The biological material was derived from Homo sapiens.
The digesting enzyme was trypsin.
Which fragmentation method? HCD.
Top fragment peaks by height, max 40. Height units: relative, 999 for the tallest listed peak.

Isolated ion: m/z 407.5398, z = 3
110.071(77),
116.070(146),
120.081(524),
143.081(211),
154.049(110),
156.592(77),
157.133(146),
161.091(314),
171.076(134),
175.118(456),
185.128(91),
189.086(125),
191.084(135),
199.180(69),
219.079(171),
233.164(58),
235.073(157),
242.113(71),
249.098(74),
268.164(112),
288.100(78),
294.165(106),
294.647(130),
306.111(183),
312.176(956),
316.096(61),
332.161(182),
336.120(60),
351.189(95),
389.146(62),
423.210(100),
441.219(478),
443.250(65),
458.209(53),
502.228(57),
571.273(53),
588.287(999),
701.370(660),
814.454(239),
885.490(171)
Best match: TSM[Oxidation]ALLFEHR
Probability: 0.99
Runners-up: none
Mods: oxidation on M3
Molecular formula: C53H85N15O16S
Theoretical neutral mass: 1219.6019 Da
Matched intensity: 87%
Cleavages seen: 8 of 9
Taxon: Homo sapiens
Neutral mass: 1219.598 Da
Order not shown by the fragments: T1-S2
Peak annotations: 588.287 (y4+), 312.176 (y2+), 701.370 (y5+), 120.081 (imm. F), 441.219 (y3+), 175.118 (y1+), 161.091 (a2+), 814.454 (y6+), 306.111 (int. SM[Oxidation]A), 332.161 (int. M[Oxidation]AL), 219.079 (int. M[Oxidation]A), 885.490 (y7+), 235.073 (int. SM[Oxidation]), 157.133 (int. AL-CO), 191.084 (int. M[Oxidation]A-CO), 171.076 (b2-H2O+), 294.647 (y4++), 189.086 (b2+), 294.165 (y2-H2O+), 423.210 (y3-H2O+), 351.189 (y5++), 185.128 (int. AL), 288.100 (int. SM[Oxidation]A-H2O), 156.592 (y2++), 110.071 (imm. H), 443.250 (y7++), 389.146 (b4-H2O+), 336.120 (b3+), 502.228 (b5-H2O+)